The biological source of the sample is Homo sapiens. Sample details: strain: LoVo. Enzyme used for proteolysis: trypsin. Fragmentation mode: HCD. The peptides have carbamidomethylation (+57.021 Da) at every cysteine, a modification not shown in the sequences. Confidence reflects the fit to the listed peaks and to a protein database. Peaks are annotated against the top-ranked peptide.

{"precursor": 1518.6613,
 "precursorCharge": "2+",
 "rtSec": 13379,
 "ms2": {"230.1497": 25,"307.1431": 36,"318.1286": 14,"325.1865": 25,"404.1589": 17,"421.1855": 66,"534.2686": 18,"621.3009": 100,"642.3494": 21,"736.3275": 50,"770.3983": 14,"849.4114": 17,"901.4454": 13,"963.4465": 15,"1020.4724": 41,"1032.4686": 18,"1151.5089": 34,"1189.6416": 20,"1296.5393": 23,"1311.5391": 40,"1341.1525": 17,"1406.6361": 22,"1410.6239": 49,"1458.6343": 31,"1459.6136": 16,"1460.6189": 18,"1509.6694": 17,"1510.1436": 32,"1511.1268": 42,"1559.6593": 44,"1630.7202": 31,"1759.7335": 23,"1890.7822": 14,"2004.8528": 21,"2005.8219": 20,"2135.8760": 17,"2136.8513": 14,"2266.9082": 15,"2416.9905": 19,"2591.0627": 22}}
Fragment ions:
- y5, 621.3009
- y3, 421.1855
- y6, 736.3275
- y24 2+, 1410.6239
- y13, 1559.6593
- y9, 1020.4724
- y11, 1311.5391
- y2, 307.1431
- y10, 1151.5089
- p-NH3 2+, 1510.1436
- y14, 1630.7202
- y12, 1458.6343
- TK internal, 230.1497
- PVQ internal, 325.1865
- y15, 1759.7335
- b12, 1406.6361
- y22, 2591.0627
- b6, 642.3494
- y17, 2004.8528
- b13-NH3, 1460.6189
- y4, 534.2686
- b9, 1032.4686
- y7, 849.4114
- y3-NH3, 404.1589
- y18, 2135.8760
- p-H2O 2+, 1509.6694
- b13-H2O, 1459.6136
- y19, 2266.9082
- y8, 963.4465
- b7, 770.3983
- y16, 1890.7822
- b3, 318.1286
- b8, 901.4454
Assignment: TDTKPVQMMNMEATFCMGNIDSINCK
Match probability: 0.99
Calculated monoisotopic mass: 3035.2989 Da; Error: +3.0 ppm; From protein: Serpin B5 (SERPINB5, P36952); Protein positions: 190-215; Observed mass: 3035.308 Da; Stretches of unproven order: T1-D2, P5-V6, C25-K26